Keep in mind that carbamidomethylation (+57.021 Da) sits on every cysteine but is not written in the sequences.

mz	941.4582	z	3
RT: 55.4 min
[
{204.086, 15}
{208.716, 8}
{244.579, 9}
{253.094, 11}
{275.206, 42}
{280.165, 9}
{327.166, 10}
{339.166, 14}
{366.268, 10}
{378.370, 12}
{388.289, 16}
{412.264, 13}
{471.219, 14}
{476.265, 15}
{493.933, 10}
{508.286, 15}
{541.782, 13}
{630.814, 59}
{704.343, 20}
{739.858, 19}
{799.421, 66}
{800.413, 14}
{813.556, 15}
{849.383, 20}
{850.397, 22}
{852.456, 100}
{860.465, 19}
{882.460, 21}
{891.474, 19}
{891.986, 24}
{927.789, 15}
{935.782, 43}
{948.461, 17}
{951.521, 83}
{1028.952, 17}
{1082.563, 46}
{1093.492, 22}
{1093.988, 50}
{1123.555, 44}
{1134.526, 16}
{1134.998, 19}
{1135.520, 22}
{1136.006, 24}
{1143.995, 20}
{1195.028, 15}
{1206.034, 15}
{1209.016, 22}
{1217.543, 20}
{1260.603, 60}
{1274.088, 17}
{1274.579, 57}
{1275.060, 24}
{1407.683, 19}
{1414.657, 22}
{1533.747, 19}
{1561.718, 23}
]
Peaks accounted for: none made
Peptide candidates: unknown

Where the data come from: The specimen is from Homo sapiens. Recorded for this sample: material: urine; time: within 72 hours of birth; extract: MStern Blotting tryptic digest. Protease for the digest: trypsin. Note that the data were acquired on Q Exactive with HCD fragmentation.